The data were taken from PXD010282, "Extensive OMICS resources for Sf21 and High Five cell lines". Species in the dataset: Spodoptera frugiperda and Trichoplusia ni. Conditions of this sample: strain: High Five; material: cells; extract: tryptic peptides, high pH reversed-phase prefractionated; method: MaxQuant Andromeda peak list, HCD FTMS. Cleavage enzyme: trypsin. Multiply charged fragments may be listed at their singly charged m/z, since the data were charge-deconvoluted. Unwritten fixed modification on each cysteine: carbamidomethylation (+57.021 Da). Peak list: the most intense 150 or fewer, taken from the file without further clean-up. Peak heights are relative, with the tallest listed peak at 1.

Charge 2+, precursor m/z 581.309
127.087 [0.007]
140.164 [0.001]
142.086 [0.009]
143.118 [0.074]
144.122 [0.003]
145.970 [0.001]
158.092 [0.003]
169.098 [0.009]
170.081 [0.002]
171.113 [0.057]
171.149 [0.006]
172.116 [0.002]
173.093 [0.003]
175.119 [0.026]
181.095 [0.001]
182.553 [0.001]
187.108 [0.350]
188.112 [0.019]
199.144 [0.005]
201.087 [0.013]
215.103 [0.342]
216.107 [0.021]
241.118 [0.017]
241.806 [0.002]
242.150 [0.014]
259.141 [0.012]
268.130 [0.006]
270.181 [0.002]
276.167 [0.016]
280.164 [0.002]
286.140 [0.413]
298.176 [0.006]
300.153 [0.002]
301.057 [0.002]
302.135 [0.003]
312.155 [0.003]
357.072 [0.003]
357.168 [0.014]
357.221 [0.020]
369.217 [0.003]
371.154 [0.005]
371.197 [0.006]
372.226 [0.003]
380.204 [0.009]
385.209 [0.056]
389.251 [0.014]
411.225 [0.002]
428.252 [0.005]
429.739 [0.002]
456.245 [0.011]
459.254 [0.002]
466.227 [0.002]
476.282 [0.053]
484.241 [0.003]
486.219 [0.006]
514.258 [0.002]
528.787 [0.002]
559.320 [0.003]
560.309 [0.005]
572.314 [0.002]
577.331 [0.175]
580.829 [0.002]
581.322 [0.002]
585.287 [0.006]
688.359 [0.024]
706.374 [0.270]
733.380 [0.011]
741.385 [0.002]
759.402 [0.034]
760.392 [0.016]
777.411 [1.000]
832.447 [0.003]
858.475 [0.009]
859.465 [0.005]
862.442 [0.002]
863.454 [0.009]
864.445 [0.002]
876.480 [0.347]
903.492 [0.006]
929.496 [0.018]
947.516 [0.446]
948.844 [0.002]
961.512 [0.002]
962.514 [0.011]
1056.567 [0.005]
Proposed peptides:
1. DVAVAETSLTR, 99%
Modified residues: none
Molecular formula: C48H84N14O19
Calculated monoisotopic mass: 1160.6037 Da
Matched intensity: 95%
Backbone bonds with an ion: 9 of 10
Residues whose order the peaks leave open: D1-V2
Peak assignments: 175.119 (y1), 276.167 (y2), 389.251 (y3), 476.282 (y4), 577.331 (y5), 706.374 (y6), 777.411 (y7), 876.480 (y8), 947.516 (y9), 215.103 (b2), 286.140 (b3), 385.209 (b4), 456.245 (b5), 585.287 (b6), 158.092 (y1-NH3), 259.141 (y2-NH3), 372.226 (y3-NH3), 459.254 (y4-NH3), 559.320 (y5-H2O), 560.309 (y5-NH3), 280.164 (y5-H2O++), 688.359 (y6-H2O), 759.402 (y7-H2O), 760.392 (y7-NH3), 380.204 (y7-H2O++), 858.475 (y8-H2O), 429.739 (y8-H2O++), 268.130 (b3-H2O), 187.108 (a2), 428.252 (a5), 143.118 (internal-VA-CO), 171.113 (internal-VA), 173.093 (internal-AE-CO), 201.087 (internal-AE), 242.150 (internal-AVA), 270.181 (internal-VAV), 300.153 (internal-VAE), 302.135 (internal-AET), 144.122 (internal-VA-CO 13C), 172.116 (internal-VA 13C), 188.112 (a2 13C), 216.107 (b2 13C)